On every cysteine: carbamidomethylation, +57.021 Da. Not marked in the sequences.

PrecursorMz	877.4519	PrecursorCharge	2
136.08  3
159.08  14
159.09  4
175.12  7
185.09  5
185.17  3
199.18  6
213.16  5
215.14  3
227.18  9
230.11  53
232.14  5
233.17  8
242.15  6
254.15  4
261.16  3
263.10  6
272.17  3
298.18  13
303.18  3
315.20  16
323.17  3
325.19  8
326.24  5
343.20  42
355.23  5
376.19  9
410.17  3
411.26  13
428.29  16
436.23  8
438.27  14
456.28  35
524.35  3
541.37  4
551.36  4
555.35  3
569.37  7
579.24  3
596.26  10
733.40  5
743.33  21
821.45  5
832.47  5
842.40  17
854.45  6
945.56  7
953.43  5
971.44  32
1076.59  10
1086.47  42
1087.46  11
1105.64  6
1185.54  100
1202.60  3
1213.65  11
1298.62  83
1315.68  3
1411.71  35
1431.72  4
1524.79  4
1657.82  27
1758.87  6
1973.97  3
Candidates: {"TGALLIVDEVFCGFGR": 0.99}
Mods: only the fixed ones; Formula: C79H124N20O23S; Source protein: L-Lysine-8-amino-7-oxononanoate aminotransferase (bioK, A0ABY3ZE00); Protein positions: 257-272; Organism: Streptomyces rimosus; Measured neutral mass: 1752.889 Da; Order not fixed by the main ion series: T1-G2, G13-F14
Peaks accounted for: {"159.08": "b(2)", "175.12": "y(1)", "185.17": "int IV-CO", "199.18": "int LL-CO", "213.16": "int IV", "227.18": "int LL", "230.11": "b(3)", "232.14": "y(2)", "242.15": "int GAL", "315.20": "a(4)", "325.19": "b(4)-H2O", "326.24": "int LIV", "343.20": "b(4)", "355.23": "int GALL", "376.19": "int EVF", "428.29": "a(5)", "436.23": "y(4)", "438.27": "b(5)-H2O", "456.28": "b(5)", "541.37": "a(6)", "551.36": "b(6)-H2O", "569.37": "b(6)", "579.24": "y(5)-NH3", "596.26": "y(5)", "743.33": "y(6)", "842.40": "y(7)", "953.43": "y(8)-H2O", "971.44": "y(8)", "1086.47": "y(9)", "1185.54": "y(10)", "1298.62": "y(11)", "1411.71": "y(12)", "1524.79": "y(13)"}

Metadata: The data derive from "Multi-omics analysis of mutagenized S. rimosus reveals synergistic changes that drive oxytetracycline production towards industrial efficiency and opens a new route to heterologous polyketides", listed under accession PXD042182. Sampled organism(s): Streptomyces rimosus subsp. rimosus. Recorded for this sample: material: cells. The peptides come from proteins digested with trypsin. Acquired on Q Exactive HF. Fragment peaks have been charge-reduced to 1+ wherever their charge could be determined.